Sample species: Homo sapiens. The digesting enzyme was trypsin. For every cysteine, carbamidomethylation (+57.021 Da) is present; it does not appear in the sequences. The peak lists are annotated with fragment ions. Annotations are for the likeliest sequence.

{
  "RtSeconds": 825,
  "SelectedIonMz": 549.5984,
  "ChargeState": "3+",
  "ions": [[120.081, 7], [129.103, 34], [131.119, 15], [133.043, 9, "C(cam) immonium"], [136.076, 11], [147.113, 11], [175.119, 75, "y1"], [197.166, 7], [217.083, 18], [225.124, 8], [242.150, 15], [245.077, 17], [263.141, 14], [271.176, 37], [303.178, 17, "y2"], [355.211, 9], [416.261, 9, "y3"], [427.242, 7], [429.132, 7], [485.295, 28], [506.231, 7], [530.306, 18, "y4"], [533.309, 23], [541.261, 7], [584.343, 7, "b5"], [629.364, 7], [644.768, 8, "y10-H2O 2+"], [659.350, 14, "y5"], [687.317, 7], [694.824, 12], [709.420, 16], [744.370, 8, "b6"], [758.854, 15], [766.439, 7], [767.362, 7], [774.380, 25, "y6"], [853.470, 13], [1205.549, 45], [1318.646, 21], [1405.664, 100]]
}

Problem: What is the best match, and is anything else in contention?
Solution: KVIQDCEDENIQR - confident, 99%

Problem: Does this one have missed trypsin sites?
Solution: 1, C-terminal to K1.

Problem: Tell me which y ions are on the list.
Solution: y1, y2, y3, y4, y5 and y6.

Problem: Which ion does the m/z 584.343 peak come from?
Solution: The ion b5 gives the peak at m/z 584.343; it corresponds to the first 5 residues (KVIQD), charge 1+.